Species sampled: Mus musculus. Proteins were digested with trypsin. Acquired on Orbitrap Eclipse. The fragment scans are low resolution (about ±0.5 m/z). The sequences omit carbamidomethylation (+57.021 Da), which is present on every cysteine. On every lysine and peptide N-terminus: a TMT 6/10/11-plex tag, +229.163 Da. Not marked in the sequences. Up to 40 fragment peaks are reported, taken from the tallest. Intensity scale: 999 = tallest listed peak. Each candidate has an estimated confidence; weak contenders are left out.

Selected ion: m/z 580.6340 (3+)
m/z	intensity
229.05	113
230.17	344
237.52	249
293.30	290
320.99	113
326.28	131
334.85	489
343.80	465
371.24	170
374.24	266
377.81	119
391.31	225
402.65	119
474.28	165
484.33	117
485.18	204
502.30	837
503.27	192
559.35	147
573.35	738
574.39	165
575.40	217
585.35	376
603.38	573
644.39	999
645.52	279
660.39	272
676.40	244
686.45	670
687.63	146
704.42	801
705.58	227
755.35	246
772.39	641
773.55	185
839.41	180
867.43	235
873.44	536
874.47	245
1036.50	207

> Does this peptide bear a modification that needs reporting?
None to report.

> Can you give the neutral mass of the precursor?
1738.880 Da, i.e. (m/z − 1.00728) × 3.

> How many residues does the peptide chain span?
Length: 14 residues.

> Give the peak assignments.
644.39 → y6+
502.30 → y4+ or b3+
704.42 → b5+
573.35 → y5+
686.45 → b5-H2O+
772.39 → y7+
603.38 → b4+
873.44 → y8+
585.35 → b4-H2O+
645.52 → y6+ isotope
374.24 → b2+
755.35 → y7-NH3+
874.47 → y8+ isotope
676.40 → a5+
867.43 → b6+
705.58 → b5+ isotope
1036.50 → y9+
773.55 → y7+ isotope
371.24 → y3-NH3+
474.28 → a3+
574.39 → y5+ isotope
687.63 → b5-H2O+ isotope
484.33 → b3-H2O+ or y4-H2O+

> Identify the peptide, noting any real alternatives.
GSQTTYTQAANNVR (confidence 0.99)

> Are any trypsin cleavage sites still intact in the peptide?
None.

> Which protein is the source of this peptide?
Inactive pancreatic lipase-related protein 1 (Pnliprp1, Q5BKQ4), residues 128 to 141.

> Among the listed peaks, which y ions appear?
y5, y6, y7, y8 and y9.